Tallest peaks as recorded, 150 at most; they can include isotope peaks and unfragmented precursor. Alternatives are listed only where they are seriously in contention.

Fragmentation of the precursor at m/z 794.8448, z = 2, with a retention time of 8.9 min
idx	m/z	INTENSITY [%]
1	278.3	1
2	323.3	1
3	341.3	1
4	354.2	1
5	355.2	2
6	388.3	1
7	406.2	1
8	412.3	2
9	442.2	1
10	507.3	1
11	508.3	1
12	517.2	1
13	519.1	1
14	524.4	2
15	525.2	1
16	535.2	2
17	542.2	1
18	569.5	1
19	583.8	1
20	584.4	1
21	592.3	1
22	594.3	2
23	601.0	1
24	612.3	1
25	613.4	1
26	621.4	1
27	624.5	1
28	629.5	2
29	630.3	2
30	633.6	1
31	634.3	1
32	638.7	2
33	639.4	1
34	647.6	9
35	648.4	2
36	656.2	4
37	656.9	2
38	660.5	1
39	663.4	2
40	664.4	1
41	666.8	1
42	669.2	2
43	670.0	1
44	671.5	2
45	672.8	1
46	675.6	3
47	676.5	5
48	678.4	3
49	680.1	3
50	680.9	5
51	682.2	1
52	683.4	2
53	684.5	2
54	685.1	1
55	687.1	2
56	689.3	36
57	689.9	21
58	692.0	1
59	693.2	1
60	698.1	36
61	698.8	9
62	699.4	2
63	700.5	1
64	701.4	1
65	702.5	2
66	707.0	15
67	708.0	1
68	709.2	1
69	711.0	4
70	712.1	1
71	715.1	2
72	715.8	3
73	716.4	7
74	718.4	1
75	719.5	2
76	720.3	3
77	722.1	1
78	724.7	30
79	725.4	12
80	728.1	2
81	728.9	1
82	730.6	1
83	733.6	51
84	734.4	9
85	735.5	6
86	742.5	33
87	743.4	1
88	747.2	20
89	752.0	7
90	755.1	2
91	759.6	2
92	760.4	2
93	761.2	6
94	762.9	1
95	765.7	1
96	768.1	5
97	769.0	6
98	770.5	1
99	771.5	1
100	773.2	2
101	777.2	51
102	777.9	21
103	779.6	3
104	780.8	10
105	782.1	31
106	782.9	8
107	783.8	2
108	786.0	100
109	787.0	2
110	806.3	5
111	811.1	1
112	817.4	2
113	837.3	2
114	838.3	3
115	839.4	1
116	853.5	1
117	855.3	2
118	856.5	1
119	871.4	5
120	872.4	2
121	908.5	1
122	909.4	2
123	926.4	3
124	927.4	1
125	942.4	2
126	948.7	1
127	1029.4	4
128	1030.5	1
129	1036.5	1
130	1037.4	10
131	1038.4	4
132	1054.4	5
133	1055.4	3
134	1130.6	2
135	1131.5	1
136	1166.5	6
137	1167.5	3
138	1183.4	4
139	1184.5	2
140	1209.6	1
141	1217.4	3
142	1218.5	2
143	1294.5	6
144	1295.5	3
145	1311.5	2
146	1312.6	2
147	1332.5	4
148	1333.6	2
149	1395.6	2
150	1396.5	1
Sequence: QQDSTSAHAQEQTAS (99%)
Molecular formula: C61H97N21O29
Monoisotopic mass: 1587.6761 Da
Error: -0.7 ppm
Intensity explained: 30%
Stretches of unproven order: D3-T5, S6-A7, Q12-T13
Peaks accounted for: y8 871.4, y10 +SA 1029.4, y13 +DST 1332.5, b8 855.3, b9 +A 926.4, b10 +Q 1054.4, b11 +E 1183.4, b13++ +QT 707.0, b14++ +A 742.5, y7-H2O 716.4, b8-NH3 838.3, b10-NH3 1037.4, b11-NH3 1166.5, b12-NH3 1294.5, b6 or b12-H2O++ 647.6, precursor-H2O++ 786.0, b8-NH3 isotope 839.4, b8 isotope 856.5, y8 isotope 872.4, b9 isotope 927.4, y10 isotope 1030.5, b10-NH3 isotope 1038.4, b10 isotope 1055.4, b11-NH3 isotope 1167.5, b11 isotope 1184.5, b12-NH3 isotope 1295.5, y13 isotope 1333.6

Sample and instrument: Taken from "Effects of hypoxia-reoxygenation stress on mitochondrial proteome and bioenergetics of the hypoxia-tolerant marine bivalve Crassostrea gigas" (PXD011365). The sample derives from Magallana gigas. Conditions of this sample: material: gill mitochondria; extract: phosphoprotein-enriched mitochondrial proteins. Protease used: trypsin. Method used for fragmentation: CID. MS2 resolution: low (0.5 m/z tolerance).